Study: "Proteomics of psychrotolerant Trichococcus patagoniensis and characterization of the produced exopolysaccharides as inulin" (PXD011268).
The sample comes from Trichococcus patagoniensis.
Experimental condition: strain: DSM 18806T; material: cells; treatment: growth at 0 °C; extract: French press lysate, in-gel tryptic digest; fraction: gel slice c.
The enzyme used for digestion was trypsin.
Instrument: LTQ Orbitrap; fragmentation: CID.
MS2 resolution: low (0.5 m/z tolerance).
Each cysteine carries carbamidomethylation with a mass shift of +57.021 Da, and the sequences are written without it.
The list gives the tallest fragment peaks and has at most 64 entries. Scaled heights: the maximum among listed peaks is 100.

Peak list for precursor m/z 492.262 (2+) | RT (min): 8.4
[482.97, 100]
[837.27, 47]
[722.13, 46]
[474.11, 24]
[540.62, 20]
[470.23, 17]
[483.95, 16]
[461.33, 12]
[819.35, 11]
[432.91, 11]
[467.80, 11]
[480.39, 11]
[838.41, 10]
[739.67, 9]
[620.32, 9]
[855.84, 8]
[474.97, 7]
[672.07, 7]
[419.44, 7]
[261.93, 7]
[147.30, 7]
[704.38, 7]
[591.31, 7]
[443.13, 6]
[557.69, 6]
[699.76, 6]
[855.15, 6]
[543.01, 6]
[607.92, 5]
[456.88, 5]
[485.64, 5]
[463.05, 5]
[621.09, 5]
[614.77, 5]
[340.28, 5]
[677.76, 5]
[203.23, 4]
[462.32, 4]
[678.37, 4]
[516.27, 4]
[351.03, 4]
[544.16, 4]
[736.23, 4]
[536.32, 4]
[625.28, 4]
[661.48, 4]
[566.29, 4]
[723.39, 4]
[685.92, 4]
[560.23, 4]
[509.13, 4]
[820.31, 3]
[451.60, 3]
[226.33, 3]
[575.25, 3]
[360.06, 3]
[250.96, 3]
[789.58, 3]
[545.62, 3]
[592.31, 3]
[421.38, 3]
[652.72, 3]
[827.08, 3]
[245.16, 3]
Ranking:
1. RIYSTTDK, 85%
2. something unlisted, 15%
Modifications: none | Chemical formula: C42H70N12O15 | Species: Trichococcus patagoniensis | Neutral mass: 982.509 Da | Stretches of unproven order: R1-Y3, S4-T6
Fragment matches: y2 (261.93); b3 (432.91); p-H2O++ (482.97); b6 (722.13); b7-H2O (819.35); b7 (837.27); b7 isotope (838.41)